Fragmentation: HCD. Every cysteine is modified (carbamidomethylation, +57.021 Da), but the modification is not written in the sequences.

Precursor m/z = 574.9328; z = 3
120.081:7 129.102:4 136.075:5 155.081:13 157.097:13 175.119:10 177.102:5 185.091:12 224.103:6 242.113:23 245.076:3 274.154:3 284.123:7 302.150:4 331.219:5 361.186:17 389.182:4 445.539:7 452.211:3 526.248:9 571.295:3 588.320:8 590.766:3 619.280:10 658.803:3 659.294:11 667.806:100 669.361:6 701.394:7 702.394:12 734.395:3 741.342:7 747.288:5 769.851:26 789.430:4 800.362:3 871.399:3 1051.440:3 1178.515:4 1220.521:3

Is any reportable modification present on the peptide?
No.

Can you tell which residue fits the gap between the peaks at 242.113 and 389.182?
The peaks are 147.069 apart, matching phenylalanine (F) with residue mass 147.068.

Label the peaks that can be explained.
175.12 -> y1, 331.22 -> y2, 588.32 -> y4, 526.25 -> y8^2, 590.77 -> y9^2, 619.28 -> y10^2, 667.81 -> y11^2, 741.34 -> y12^2, 769.85 -> y13^2, 185.09 -> b2, 242.11 -> b3, 389.18 -> b4, 571.30 -> y4-NH3, 800.36 -> y6-NH3, 871.40 -> y7-NH3, 1220.52 -> y10-NH3, 658.80 -> y11-H2O^2, 659.29 -> y11-NH3^2, 224.10 -> b3-H2O, 157.10 -> a2, 361.19 -> a4, 155.08 -> internal-PG, 284.12 -> internal-PGE, 302.15 -> internal-PGF, 120.08 -> Imm-F, 136.08 -> Imm-Y

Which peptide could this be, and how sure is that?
{"SPGFPGEYANDQERR": "99%"}